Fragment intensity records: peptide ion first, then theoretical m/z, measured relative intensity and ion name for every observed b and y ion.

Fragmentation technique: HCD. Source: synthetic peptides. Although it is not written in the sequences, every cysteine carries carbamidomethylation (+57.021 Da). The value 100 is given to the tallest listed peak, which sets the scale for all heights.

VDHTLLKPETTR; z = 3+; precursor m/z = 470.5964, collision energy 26
175.119 2 y1
215.103 5 b2
227.108 2 b4^2+
276.167 1 y2
283.650 1 b5^2+
302.158 100 y5^2+
340.192 1 b6^2+
352.162 10 b3
366.206 9 y6^2+
377.214 7 y3
404.240 4 b7^2+
422.748 4 y7^2+
452.766 2 b8^2+
453.209 5 b4
479.290 7 y8^2+
506.257 5 y4
517.287 1 b9^2+
529.814 20 y9^2+
566.293 8 b5
567.811 1 b10^2+
598.343 10 y10^2+
603.310 30 y5
618.335 1 b11^2+
655.857 9 y11^2+
679.377 10 b6
731.405 2 y6
807.472 2 b7
844.489 1 y7
957.573 1 y8
1058.620 1 y9

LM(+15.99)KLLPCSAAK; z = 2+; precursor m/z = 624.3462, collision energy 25
147.113 61 y1
218.150 6 y2
261.127 49 b2
389.222 24 b3
494.286 19 y9^2+
502.306 78 b4
567.804 33 y10^2+
615.390 62 b5
633.302 100 y6
746.387 49 y7
859.471 45 y8
987.566 59 y9

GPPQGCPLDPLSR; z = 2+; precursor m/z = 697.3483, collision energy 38
155.081 21 b2
175.119 7 y1
252.134 4 b3
262.151 2 y2
375.235 1 y3
380.193 3 b4
399.229 1 y7^2+
437.214 2 b5
472.288 100 y4
587.315 2 y5
597.245 2 b6
620.311 1 y11^2+
668.838 2 y12^2+
700.399 1 y6
797.452 15 y7
957.482 3 y8
1014.504 12 y9
1142.562 3 y10
1239.615 21 y11

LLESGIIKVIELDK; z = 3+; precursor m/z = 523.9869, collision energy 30
147.113 6 y1
227.175 19 b2
262.140 3 y2
356.218 1 b3
375.224 3 y3
504.266 3 y4
564.355 3 y10^2+
607.871 16 y11^2+
613.356 2 b6
617.350 4 y5
672.393 100 y12^2+
716.419 4 y6
728.935 46 y13^2+
844.514 3 y7
957.598 3 y8

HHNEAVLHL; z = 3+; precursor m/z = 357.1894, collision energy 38
132.102 10 y1
138.066 17 b2^2+
195.088 21 b3^2+
259.609 16 b4^2+
269.161 82 y2
275.125 100 b2
295.128 6 b5^2+
382.245 14 y3
389.168 13 b3
481.313 2 y4
518.211 10 b4
589.248 13 b5
688.316 3 b6

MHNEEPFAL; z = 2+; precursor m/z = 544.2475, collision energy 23
132.102 42 y1
203.139 63 y2
269.107 4 b2
369.647 38 b6^2+
443.182 27 b7^2+
447.260 23 y4
478.700 91 b8^2+
512.192 5 b4
641.235 55 b5
738.288 15 b6
885.356 100 b7
956.393 73 b8